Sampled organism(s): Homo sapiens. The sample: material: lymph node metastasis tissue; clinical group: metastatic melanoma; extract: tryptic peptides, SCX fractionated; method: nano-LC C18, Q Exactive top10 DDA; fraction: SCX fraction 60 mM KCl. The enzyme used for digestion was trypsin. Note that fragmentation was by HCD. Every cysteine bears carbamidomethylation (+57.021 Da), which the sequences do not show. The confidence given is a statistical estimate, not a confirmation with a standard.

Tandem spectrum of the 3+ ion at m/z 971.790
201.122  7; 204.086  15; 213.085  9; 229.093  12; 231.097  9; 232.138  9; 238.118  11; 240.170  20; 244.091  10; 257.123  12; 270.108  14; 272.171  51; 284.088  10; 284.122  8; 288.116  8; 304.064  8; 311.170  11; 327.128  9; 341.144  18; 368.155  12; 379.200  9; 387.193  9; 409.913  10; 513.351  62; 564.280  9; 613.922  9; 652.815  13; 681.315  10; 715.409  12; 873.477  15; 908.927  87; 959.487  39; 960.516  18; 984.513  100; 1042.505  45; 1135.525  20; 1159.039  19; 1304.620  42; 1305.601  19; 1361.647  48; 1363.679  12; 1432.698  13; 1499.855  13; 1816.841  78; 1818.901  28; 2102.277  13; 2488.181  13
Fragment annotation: y(2) 272.171, y(4) 513.351, y(6) 715.409, y(8) 873.477, y(9) 960.516, y(12) 1304.620, y(12)(2+) 652.815, y(13) 1361.647, y(13)(2+) 681.315, y(14) 1432.698, y(18) 1816.841, y(18)(2+) 908.927, y(21)(2+) 1042.505, y(23)(2+) 1135.525, b(3) 288.116, b(3)-H2O 270.108, b(4)-H2O 341.144, int. TE-H2O 213.085, int. TE 231.097, int. GEP 284.122
What it could be:
- GTEAGQ[Deamidated]VGEPGIPTGEAGPSCSSASDKLPR - 0.70
- GTEAGQVGEPGIPTGEAGPSCSSASDKLPR selected as M+1 - 0.15
Protein match: Protein phosphatase 1G (PPM1G, O15355)
Protein positions: 221-250
Species: Homo sapiens
Precursor neutral mass: 2912.348 Da